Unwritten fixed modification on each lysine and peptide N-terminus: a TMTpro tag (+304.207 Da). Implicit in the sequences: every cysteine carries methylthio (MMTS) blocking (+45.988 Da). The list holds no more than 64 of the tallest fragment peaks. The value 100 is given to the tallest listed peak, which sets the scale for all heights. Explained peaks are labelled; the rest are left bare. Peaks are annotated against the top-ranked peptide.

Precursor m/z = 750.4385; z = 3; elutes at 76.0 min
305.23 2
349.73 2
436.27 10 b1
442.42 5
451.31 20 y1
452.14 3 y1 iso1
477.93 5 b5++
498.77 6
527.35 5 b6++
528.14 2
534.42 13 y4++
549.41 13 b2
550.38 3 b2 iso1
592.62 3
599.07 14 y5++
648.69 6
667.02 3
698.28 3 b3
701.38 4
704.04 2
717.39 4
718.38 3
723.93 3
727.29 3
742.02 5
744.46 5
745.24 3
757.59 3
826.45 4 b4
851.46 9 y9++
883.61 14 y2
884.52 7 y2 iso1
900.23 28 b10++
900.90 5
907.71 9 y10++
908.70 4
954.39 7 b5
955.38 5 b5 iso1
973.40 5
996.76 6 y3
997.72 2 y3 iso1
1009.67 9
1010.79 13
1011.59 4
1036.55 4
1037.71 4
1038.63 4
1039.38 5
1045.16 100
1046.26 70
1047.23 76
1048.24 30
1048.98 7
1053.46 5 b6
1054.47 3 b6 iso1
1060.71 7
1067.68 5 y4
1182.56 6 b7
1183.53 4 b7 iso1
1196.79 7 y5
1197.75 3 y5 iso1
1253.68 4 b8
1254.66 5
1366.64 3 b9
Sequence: MICQQVEAIKK
Conf.: 0.99
Error: +0.4 ppm
Explained intensity: 35%
Precursor neutral mass: 2248.294 Da

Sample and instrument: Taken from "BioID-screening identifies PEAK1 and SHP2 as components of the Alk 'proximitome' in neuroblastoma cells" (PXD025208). Material from Homo sapiens was analysed. Sample conditions: strain: neuroblastoma cell line expressing inducible ALK-BirA*; material: cells; extract: streptavidin pull-down of biotinylated proteins. The digest was prepared with trypsin. The fragmentation method was CID, and the measurements were made on Orbitrap Fusion Lumos. Fragment m/z values are accurate only to about 0.5.